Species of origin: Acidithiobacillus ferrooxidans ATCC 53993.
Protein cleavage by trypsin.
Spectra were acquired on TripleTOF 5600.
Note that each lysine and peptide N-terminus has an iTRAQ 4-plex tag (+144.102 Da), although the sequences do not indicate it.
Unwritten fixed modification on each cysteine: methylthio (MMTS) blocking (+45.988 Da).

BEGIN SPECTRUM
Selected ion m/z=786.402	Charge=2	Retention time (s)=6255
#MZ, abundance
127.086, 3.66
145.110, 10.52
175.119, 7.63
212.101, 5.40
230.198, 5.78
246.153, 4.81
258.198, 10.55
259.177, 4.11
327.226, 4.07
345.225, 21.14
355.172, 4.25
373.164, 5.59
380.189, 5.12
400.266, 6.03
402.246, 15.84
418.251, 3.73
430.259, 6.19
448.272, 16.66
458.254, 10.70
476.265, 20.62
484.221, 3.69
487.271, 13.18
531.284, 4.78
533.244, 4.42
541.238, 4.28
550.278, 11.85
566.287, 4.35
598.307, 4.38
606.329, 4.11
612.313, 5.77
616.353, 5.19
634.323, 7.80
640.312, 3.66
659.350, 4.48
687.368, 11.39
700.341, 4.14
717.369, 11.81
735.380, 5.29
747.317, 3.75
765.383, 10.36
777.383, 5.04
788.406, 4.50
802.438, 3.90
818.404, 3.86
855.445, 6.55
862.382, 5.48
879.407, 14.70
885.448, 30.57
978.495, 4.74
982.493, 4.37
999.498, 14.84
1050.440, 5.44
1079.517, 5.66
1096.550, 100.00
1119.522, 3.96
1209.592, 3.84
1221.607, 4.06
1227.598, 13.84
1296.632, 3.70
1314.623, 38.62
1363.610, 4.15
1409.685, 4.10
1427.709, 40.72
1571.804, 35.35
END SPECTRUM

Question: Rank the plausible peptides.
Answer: LSMPNPAWEGVAR (99%)

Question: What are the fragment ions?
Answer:
mz,ion
175.119,y1
246.153,y2
402.246,y4
531.284,y5
717.369,y6
788.406,y7
885.448,y8
999.498,y9
1096.550,y10
1314.623,y12
258.198,b1
345.225,b2
476.265,b3
687.368,b5
855.445,b7
1227.598,b10
700.341,y6-NH3
982.493,y9-NH3
1079.517,y10-NH3
1296.632,y12-H2O
458.254,b3-H2O
1209.592,b10-H2O
230.198,a1
448.272,a3
1571.804,precursor
212.101,internal-PN
484.221,internal-PAWE
541.238,internal-PAWEG
640.312,internal-PAWEGV
145.110,intact tag

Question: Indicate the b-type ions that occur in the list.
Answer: b1, b2, b3, b5, b7 and b10.

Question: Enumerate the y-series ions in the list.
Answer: y1, y2, y4, y5, y6, y7, y8, y9, y10 and y12.

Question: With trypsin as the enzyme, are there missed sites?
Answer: Count: 0.

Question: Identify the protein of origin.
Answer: ABC transporter substrate-binding protein (DN052_12945, A0A2W1K1A2), residues 201 to 213.